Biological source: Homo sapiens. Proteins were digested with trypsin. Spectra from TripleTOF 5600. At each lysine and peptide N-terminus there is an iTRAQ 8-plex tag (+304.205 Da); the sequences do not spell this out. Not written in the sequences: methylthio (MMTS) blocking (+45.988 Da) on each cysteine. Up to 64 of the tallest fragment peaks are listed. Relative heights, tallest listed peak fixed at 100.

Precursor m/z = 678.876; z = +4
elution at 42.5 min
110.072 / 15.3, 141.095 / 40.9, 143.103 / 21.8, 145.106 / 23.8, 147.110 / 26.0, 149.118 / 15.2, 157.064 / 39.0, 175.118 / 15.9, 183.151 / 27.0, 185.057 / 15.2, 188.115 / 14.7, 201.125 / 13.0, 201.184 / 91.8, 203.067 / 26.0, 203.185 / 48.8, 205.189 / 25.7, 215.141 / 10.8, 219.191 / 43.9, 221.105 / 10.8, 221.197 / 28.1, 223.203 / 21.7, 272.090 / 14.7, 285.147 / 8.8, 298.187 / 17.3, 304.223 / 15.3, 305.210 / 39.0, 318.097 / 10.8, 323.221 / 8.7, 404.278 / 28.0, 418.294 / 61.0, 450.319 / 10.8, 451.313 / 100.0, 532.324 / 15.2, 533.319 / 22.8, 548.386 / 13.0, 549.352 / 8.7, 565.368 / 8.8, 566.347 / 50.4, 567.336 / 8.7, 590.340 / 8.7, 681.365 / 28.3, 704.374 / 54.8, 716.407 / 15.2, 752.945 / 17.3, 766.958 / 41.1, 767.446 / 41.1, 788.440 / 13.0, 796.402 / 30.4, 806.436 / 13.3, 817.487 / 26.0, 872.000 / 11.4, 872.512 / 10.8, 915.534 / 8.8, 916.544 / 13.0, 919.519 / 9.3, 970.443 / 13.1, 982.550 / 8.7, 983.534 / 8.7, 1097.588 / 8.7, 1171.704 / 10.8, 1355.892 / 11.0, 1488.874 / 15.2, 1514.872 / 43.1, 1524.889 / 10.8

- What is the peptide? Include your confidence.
  IDGNLVVRPYTPISSDDDK 99%

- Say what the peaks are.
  {"305.210": "tag ion", "418.294": "b1", "451.313": "y1", "533.319": "b2", "566.347": "y2", "590.340": "b3", "681.365": "y3", "704.374": "b4", "716.407": "b10 2+", "796.402": "y4", "817.487": "b5", "872.000": "b13 2+", "915.534": "b14 2+", "916.544": "b6", "970.443": "y6", "1171.704": "b8", "1514.872": "b11-H2O"}

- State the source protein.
  NADH-cytochrome b5 reductase 3 (CYB5R3, P00387), residues 85 to 103.

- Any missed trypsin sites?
  None.

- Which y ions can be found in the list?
  y1, y2, y3, y4 and y6.